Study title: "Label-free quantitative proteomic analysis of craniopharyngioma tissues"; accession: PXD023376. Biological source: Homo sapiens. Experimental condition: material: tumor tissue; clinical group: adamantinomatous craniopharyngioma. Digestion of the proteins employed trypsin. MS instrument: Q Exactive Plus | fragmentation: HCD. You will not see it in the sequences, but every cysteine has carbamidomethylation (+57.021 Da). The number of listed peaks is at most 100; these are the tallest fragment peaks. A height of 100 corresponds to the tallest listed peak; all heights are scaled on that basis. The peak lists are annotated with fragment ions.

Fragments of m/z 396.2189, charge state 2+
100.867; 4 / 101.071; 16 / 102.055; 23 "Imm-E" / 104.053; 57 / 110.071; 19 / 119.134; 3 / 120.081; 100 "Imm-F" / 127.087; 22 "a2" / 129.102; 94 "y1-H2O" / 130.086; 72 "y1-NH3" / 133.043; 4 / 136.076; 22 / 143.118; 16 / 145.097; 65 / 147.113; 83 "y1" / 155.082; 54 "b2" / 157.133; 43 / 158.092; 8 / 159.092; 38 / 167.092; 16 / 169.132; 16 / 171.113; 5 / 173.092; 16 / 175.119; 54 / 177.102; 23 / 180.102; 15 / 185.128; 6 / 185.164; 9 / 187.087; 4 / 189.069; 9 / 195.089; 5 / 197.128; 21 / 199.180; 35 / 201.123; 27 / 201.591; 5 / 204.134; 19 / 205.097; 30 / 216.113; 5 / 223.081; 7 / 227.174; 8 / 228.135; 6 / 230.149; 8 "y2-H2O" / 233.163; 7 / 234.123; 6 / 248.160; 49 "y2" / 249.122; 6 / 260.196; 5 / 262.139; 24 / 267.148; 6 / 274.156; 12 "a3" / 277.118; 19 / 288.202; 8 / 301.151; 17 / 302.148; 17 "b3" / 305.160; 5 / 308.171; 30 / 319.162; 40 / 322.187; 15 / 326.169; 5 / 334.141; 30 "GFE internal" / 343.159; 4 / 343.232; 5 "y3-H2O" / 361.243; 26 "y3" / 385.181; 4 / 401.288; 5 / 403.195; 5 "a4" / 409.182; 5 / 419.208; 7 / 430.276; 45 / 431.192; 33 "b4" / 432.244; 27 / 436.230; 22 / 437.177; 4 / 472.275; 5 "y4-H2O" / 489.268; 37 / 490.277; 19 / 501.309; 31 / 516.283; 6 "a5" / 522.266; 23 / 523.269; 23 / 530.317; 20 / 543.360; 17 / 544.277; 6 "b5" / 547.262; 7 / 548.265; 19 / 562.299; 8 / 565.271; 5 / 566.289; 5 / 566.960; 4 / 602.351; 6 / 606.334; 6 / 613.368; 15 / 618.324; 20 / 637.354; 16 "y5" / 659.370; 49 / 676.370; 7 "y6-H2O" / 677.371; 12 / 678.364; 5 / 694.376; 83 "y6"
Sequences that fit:
  PGFELTK	99%
Chemical formula: C37H58N8O11
Theoretical neutral mass: 790.4225 Da
Share of listed intensity explained: 37%
Backbone bonds with an ion: 6 of 6
From protein: Signal peptide, CUB and EGF-like domain-containing protein 3 (SCUBE3, Q8IX30)
Protein positions: 186-192
Species: Homo sapiens